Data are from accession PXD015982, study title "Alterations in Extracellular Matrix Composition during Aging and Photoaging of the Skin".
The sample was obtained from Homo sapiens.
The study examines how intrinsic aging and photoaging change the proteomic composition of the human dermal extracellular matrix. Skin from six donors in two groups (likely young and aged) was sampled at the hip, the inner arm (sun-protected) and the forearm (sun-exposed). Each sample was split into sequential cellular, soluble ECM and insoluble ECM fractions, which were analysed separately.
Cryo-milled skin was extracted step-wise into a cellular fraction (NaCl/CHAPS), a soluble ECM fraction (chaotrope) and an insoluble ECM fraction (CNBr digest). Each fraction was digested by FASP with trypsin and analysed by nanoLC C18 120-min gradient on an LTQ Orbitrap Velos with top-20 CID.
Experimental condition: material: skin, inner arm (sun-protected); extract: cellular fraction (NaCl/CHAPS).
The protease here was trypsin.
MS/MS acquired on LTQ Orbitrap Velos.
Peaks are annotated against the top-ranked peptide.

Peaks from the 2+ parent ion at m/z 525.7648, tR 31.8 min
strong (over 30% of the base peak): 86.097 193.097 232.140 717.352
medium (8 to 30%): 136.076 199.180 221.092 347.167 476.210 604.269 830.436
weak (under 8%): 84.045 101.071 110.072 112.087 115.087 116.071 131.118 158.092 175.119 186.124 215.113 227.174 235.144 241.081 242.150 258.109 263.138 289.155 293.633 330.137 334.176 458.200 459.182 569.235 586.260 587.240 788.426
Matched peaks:
- 175.119: y1 +R
- 232.140: y2 +G
- 347.167: y3 +D
- 476.210: y4 +E
- 604.269: y5 +Q
- 717.352: y6 +L
- 830.436: y7 +I
- 221.092: b2 +GY
- 334.176: b3 +I
- 158.092: y1-NH3
- 215.113: y2-NH3
- 330.137: y3-NH3
- 458.200: y4-H2O
- 459.182: y4-NH3
- 586.260: y5-H2O
- 587.240: y5-NH3
- 293.633: y5-H2O^2+
- 193.097: a2
- 199.180: int(IL-CO)
- 227.174: int(IL)
- 242.150: int(LQ)
- 258.109: int(QE)
- 84.045: Imm-E-H2O
- 86.097: Imm-L/I
- 101.071: Imm-Q
- 112.087: Imm-R-NH3
- 136.076: Imm-Y
Candidate sequences: {"GYILQEDGR": 0.99}
Modified residues: none
Molecular formula: C45H71N13O16
Calculated mass: 1049.5142 Da
Precursor mass error: +0.8 ppm
Share of listed intensity explained: 93%
Bonds covered: 7 of 8
Stretches of unproven order: G1-Y2